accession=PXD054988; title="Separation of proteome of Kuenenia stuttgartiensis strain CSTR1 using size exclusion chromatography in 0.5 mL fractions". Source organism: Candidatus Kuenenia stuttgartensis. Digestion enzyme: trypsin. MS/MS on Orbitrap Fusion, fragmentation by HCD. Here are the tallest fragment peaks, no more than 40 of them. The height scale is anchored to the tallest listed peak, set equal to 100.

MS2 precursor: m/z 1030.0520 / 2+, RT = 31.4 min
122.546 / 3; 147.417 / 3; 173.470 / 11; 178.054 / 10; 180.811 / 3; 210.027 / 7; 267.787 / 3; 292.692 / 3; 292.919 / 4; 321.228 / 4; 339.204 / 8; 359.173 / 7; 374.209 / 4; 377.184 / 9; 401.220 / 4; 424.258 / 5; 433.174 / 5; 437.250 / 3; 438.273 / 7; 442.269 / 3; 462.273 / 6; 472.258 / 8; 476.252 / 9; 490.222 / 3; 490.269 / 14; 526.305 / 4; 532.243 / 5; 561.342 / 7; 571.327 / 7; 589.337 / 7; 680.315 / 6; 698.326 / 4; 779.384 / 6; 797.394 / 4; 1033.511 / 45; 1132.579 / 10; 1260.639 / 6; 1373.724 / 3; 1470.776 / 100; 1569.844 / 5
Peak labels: y9 1033.511 | y10 1132.579 | y11 1260.639 | y12 1373.724 | y13 1470.776 | y14 1569.844 | b5 490.269 | b6 589.337 | b4-18 401.220 | b5-18 472.258 | b6-18 571.327 | a5 462.273 | a6 561.342 | int PIQ 339.204 | int GFTA 377.184 | int VPIQ 438.273
Match: LGFTAVPIQVPIGNESNFR (confidence 0.90)
Mods: none
Elemental formula: C94H147N25O27
Mass error: -0.2 ppm
Share of listed intensity explained: 67%
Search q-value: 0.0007
Protein match: Elongation factor G (fusA, Q1Q141)
Residues: 151-169
Organism: Kuenenia stuttgartiensis
Stretches of unproven order: L1-A5, P11-R19